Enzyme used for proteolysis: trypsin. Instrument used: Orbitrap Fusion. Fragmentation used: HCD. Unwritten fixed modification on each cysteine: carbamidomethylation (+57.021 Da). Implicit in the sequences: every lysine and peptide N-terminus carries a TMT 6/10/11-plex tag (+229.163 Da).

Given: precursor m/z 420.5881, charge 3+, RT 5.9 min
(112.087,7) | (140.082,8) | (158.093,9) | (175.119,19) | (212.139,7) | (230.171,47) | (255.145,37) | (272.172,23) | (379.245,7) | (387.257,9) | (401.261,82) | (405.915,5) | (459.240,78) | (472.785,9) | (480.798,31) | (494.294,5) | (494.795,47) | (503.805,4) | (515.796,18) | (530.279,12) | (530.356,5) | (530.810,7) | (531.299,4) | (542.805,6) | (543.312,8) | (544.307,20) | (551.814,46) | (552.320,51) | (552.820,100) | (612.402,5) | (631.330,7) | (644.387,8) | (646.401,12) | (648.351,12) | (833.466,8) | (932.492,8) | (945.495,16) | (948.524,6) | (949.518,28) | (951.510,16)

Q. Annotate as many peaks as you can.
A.
m/z 175.119: y1
m/z 272.172: y2
m/z 401.261: y5++
m/z 459.240: b3
m/z 530.279: b4
m/z 631.330: b5
m/z 494.795: b6++
m/z 158.093: y1-NH3
m/z 255.145: y2-NH3
m/z 612.402: y3-NH3
m/z 112.087: Imm-R-NH3
m/z 230.171: cleaved tag

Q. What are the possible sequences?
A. GGDATKPR
Probability correct: 0.98

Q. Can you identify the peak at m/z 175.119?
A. That peak, m/z 175.119, is y1: the last residue (R), charge 1+.

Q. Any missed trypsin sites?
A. Missed sites: 0.

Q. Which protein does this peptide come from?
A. Uncharacterized protein (CHLRE_09g392867v5, A0A2K3DCH9), residues 1406 to 1413; number of other genes with the same peptide: 1.

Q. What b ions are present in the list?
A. b3, b4, b5 and b6.